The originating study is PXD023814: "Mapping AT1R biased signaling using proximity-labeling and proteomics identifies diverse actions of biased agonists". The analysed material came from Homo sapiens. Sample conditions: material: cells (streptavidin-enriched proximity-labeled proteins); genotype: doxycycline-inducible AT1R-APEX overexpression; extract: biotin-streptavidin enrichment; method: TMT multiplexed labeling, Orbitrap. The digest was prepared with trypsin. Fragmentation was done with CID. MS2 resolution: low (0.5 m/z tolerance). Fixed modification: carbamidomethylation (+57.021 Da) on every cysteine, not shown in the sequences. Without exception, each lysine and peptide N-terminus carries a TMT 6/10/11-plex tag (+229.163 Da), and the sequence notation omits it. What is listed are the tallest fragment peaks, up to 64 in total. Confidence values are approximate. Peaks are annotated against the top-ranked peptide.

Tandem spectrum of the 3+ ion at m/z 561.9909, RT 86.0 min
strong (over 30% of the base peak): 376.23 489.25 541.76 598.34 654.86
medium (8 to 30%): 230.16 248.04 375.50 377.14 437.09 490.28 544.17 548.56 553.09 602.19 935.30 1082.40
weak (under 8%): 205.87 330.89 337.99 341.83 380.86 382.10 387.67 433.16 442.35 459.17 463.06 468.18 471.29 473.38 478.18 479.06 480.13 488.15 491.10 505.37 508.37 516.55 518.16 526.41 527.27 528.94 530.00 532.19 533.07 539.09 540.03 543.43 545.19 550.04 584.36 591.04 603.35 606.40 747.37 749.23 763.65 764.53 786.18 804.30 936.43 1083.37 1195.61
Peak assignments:
376.23 → y1
489.25 → y2
598.34 → b8^2+ or y8^2+
654.86 → b9^2+
541.76 → b7^2+
602.19 → y3
935.30 → b6
377.14 → y1 M+1
375.50 → y4^2+
1082.40 → b7
471.29 → y2-18
584.36 → y3-18
468.18 → b6^2+
1195.61 → b8
804.30 → b5
1083.37 → b7 M+1
603.35 → y3 M+1
936.43 → b6 M+1
Peptide: MENLSMFLIK
How sure: very high, 99%
Formula: C71[13C]8H132N14[15N]2O19S2
Error: +0.2 ppm
Intensity explained: 65%
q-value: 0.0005
Protein match: Protein TANC2 (TANC2, Q9HCD6)
Species: Homo sapiens
Residues whose order the peaks leave open: M1-S5